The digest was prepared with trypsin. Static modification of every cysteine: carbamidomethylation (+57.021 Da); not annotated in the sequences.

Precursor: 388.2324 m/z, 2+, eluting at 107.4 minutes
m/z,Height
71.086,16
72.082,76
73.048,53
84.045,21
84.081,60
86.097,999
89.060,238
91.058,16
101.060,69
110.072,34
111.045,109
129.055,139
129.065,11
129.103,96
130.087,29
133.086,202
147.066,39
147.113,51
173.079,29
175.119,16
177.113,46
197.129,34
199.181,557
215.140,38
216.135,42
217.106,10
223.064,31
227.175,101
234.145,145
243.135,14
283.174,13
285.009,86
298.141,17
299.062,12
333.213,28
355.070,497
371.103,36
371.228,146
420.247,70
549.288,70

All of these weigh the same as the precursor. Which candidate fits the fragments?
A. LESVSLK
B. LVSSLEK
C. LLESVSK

It's C: LLESVSK.

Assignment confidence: 0.98
Peak labels: 72.082 imm V, 84.045 imm E-H2O, 84.081 imm K-NH3, 86.097 imm L/I, 129.103 y1-H2O, 130.087 y1-NH3, 147.113 y1, 199.181 a2, 215.140 int(LE-CO), 216.135 y2-H2O, 227.175 b2, 234.145 y2, 243.135 int(LE), 333.213 y3, 420.247 y4, 549.288 y5